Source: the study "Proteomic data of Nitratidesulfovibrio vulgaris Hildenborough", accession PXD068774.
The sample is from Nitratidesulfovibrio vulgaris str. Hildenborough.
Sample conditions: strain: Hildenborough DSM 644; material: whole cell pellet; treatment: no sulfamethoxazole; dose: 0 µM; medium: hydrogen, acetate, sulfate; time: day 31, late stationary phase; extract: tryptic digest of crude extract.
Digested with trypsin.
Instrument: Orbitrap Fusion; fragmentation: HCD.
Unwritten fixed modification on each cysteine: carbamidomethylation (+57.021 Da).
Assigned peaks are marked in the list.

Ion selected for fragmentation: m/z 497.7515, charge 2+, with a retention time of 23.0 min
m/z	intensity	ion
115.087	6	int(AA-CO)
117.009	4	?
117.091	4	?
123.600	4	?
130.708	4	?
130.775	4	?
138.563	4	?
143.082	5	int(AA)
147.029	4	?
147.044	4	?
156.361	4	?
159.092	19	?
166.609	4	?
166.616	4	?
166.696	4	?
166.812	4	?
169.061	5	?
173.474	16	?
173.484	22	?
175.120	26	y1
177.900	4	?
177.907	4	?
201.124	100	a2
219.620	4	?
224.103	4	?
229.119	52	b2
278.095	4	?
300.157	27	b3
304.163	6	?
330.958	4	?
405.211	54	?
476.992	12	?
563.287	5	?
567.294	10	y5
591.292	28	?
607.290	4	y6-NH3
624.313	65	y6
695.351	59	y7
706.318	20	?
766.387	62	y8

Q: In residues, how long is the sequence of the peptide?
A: 10 residues long.

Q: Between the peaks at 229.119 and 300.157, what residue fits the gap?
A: The gap amounts to 71.038; the matching residue is alanine (A) at residue mass 71.037.

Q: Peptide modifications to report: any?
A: None to report.

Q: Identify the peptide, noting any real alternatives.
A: DLAAGGTYAR (firm)

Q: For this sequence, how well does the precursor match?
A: The m/z should be 497.7513 in theory, so the error is +0.5 ppm.

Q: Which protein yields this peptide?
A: Damage-control phosphatase ARMT1-like metal-binding domain-containing protein (DVU_2984, Q726X2), residues 185 to 194.

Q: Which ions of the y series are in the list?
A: y1, y5, y6, y7 and y8.